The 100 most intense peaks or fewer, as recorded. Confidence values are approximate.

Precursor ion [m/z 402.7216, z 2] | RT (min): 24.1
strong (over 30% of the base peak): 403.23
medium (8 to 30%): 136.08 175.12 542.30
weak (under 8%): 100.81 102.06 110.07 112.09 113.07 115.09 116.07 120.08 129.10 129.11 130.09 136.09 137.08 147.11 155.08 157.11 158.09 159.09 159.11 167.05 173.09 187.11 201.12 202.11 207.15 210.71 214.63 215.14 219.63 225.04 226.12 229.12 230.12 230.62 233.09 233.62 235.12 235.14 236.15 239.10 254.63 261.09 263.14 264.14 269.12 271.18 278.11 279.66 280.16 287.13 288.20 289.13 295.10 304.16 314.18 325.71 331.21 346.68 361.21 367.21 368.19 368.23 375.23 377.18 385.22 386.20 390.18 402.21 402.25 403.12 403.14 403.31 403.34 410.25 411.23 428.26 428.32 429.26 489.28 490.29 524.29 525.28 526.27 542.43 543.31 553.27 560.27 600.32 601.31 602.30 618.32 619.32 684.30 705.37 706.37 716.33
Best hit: VYNPGVR
Estimated confidence: confident
Modified residues: none
Formula: C36H57N11O10
Precursor mass error: -0.4 ppm
Intensity explained: 36%
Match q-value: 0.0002
Observed mass: 803.429 Da
Matched peaks:
  112.09 imm R-NH3
  136.08 imm Y
  137.08 imm Y isotope
  155.08 int(PG)
  157.11 y1-H2O
  158.09 y1-NH3
  175.12 y1
  214.63 y4++
  215.14 y4++ isotope
  235.14 a2
  236.15 a2 isotope
  263.14 b2
  264.14 b2 isotope
  269.12 int(NPG)
  278.11 int(YN)
  314.18 y3-NH3
  331.21 y3
  368.19 int(NPGV)
  377.18 b3
  410.25 y4-H2O
  411.23 y4-NH3
  428.26 y4
  429.26 y4 isotope
  525.28 y5-NH3
  542.30 y5
  543.31 y5 isotope
  705.37 y6
  706.37 y6 isotope
Further peaks fit a co-eluting peptide: C[Carbamidomethyl]KTPVENSLR, 3+, precursor 401.88. Ions: y2 288.20, b2 289.13, y3 375.23, b3 390.18, y4 489.28, y5 618.32

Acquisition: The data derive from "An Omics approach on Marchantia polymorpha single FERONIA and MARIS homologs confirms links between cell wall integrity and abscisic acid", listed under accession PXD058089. Organism: Marchantia polymorpha. Protease for the digest: trypsin. The peptide ions were fragmented by HCD; the mass spectrometer was Q Exactive Plus.